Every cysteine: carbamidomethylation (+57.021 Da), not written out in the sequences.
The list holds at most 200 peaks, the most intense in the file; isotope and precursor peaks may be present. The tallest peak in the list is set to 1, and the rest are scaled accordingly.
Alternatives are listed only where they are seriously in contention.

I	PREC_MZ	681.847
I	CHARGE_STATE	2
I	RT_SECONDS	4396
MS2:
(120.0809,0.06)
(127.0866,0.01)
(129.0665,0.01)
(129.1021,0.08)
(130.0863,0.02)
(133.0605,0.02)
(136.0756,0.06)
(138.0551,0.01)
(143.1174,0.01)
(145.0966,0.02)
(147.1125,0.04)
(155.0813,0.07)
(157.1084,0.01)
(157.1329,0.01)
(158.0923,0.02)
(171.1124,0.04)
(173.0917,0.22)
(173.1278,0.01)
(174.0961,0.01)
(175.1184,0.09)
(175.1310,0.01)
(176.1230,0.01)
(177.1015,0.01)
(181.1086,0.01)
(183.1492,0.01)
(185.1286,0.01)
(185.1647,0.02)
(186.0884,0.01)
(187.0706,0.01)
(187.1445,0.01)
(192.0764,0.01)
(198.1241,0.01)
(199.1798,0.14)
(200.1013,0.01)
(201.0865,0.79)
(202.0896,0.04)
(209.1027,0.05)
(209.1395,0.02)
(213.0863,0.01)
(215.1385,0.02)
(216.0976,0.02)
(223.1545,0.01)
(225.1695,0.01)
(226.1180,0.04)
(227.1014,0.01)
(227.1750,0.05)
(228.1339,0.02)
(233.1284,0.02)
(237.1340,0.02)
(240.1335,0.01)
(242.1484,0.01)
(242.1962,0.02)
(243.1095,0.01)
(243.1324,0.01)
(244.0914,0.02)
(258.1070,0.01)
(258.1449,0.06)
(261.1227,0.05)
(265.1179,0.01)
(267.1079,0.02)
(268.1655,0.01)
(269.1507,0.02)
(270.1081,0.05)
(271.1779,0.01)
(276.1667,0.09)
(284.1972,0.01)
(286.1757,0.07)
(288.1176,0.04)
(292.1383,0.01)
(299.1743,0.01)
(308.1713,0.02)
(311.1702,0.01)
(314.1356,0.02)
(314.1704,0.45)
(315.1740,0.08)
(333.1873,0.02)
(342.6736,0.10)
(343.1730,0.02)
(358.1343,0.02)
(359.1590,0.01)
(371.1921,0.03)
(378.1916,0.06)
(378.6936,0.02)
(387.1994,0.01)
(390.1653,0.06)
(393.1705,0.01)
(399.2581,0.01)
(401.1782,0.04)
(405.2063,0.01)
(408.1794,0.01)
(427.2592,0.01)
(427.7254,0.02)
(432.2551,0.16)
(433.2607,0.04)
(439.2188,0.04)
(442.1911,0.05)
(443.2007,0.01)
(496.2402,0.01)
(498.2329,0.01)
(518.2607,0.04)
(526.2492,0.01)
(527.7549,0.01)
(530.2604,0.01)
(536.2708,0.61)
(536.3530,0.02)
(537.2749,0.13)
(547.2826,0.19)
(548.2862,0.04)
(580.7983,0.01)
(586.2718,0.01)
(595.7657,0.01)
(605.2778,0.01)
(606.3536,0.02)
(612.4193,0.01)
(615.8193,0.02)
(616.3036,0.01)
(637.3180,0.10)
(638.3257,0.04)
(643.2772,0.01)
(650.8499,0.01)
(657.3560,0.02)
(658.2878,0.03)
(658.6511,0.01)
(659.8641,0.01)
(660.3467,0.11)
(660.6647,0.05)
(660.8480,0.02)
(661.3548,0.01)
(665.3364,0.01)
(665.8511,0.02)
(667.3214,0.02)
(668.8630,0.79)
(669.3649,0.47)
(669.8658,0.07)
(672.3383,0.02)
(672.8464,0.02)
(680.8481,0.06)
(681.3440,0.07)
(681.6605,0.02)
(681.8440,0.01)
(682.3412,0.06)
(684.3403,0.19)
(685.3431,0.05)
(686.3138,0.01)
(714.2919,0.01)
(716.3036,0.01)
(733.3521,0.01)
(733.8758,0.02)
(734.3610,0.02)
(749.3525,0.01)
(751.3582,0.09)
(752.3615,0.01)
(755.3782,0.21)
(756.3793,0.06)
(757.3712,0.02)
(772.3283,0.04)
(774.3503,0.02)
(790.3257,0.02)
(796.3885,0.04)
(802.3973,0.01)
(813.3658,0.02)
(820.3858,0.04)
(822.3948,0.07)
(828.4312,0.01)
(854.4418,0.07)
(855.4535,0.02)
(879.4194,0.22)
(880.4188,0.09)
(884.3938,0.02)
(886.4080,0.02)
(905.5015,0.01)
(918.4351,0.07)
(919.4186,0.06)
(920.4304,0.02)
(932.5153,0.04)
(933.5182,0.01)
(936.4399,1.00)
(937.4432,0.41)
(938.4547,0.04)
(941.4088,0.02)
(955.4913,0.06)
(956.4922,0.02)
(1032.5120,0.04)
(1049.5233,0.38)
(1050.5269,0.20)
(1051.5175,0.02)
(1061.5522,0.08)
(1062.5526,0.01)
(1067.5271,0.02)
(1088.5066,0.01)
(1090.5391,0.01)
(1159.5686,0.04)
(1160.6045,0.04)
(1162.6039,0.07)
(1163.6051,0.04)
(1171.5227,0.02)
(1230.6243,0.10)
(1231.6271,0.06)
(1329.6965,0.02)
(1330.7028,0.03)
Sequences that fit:
#1 AQ[+0.9840]ILGGANTPYEK (prob. 0.99)
Molecular formula: C60H95N15O21
Calculated monoisotopic mass: 1361.6827 Da
Matched intensity: 52%
Organism: Homo sapiens
Precursor neutral mass: 1361.679 Da
Order taken from the database: A1-Q2, Y11-E12
Matched peaks:
129.0665 int. GA
129.1021 y1-H2O
130.0863 y1-NH3
136.0756 immonium Y
143.1174 int. LG-CO
147.1125 y1
158.0923 int. AN-CO
171.1124 int. LG
173.0917 a2
174.0961 a2+i
186.0884 int. AN
199.1798 int. IL-CO
201.0865 b2
202.0896 b2+i
215.1385 int. Q[+0.9840]I-CO
216.0976 int. NT
227.1750 int. IL
228.1339 int. LGG
233.1284 int. PY-CO
243.1095 int. GAN
243.1324 int. Q[+0.9840]I
258.1449 y2-H2O
261.1227 int. PY
284.1972 int. ILG
286.1757 a3
314.1704 b3
315.1740 b3+i
390.1653 int. PYE
439.2188 y3
518.2607 y4-H2O
536.2708 y4
537.2749 y4+i
637.3180 y5
638.3257 y5+i
672.8464 prec-H2O²⁺
681.8440 prec²⁺
733.3521 y6-H2O
751.3582 y6
752.3615 y6+i
822.3948 y7
879.4194 y8
880.4188 y8+i
918.4351 y9-H2O
919.4186 y9-NH3
936.4399 y9
937.4432 y9+i
938.4547 y9+2i
1049.5233 y10
1050.5269 y10+i
1162.6039 y11
1163.6051 y11+i

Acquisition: The sample was taken from Homo sapiens. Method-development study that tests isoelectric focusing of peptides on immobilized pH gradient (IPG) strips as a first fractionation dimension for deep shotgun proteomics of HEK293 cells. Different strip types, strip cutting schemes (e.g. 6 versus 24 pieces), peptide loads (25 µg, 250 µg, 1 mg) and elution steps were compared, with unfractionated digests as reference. Experimental condition: run type: fraction series; strain: HEK293; material: cells; dose: 250 µg peptide; fraction: 05. The proteins had been digested by trypsin. MS2 fragmentation method: HCD.